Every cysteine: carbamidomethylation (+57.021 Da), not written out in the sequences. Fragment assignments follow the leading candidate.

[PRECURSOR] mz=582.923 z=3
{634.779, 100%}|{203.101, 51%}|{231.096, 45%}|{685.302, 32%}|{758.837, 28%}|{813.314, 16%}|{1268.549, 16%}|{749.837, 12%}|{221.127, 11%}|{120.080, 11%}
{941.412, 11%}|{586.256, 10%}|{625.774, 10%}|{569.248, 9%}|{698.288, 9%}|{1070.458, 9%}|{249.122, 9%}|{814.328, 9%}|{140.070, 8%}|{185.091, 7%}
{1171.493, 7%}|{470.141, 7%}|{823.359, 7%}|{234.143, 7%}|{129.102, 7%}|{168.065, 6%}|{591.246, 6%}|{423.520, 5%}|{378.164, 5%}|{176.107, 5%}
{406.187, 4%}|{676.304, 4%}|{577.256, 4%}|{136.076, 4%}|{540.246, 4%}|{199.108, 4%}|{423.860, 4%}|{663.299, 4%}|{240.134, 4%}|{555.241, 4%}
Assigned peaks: 406.19 (y3 +ACR) | 569.25 (y4 +Y) | 698.29 (y5 +E) | 813.31 (y6 +D) | 941.41 (y7 +K) | 1070.46 (y8 +E) | 1171.49 (y9 +T) | 586.26 (y9 2+) | 1268.55 (y10 +P) | 634.78 (y10 2+) | 685.30 (y11 2+ +T) | 758.84 (y12 2+ +F) | 823.36 (y13 2+ +E) | 231.10 (b2 +TE) | 378.16 (b3 +F) | 625.77 (y10-H2O 2+) | 749.84 (y12-H2O 2+) | 203.10 (a2) | 199.11 (int TP) | 221.13 (int FT-CO) | 249.12 (int FT) | 120.08 (imm. F) | 136.08 (imm. Y)
Best hit: TEFTPTEKDEYACR, probability 0.99
Modifications: only the fixed ones
Bond coverage: 11 of 13
Species: Homo sapiens
Specificity: one end was not made by the enzyme

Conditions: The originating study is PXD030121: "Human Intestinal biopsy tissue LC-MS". Organism of origin: Homo sapiens. Sample conditions: material: colon biopsy tissue; clinical group: severe ulcerative colitis; treatment: none (no infliximab history). Protein cleavage by trypsin. Instrument = Orbitrap Exploris 480; fragmentation = HCD.